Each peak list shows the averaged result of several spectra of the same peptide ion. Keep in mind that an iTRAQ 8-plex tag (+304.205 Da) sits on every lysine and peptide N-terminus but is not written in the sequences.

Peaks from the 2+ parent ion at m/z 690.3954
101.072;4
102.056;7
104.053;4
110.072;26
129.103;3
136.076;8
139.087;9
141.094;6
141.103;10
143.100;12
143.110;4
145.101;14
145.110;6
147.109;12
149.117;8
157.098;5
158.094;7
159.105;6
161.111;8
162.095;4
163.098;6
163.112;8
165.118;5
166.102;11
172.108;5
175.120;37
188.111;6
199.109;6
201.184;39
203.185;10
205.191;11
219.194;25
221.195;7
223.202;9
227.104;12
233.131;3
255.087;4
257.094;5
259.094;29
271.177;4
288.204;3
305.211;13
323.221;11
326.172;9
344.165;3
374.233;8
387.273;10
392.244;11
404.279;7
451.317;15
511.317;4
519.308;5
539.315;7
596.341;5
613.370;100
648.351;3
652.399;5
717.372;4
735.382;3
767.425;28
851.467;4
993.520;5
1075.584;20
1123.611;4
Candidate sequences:
1. SFIDPEVLR (99%)
Modified residues: only the fixed ones | Molecular formula: C56[13C]7H102N15[15N]O18 | Calculated monoisotopic mass: 1378.7763 Da | Explained intensity: 37% | Cleavages seen: 7 of 8 | Protein match: Uncharacterized tRNA/rRNA methyltransferase YfiF (yfiF, P0AGJ5)
Peak assignments:
mz,ion
102.06,Imm-E
158.09,y1-17
175.12,y1
271.18,y2-17
288.20,y2
305.21,whole tag
326.17,internal IDP
387.27,y3
392.24,b1
511.32,a2
539.32,b2
596.34,y5-17
613.37,y5
652.40,b3
767.43,b4
993.52,b6

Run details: The origin of the sample is Escherichia coli. Precursors were fragmented using HCD.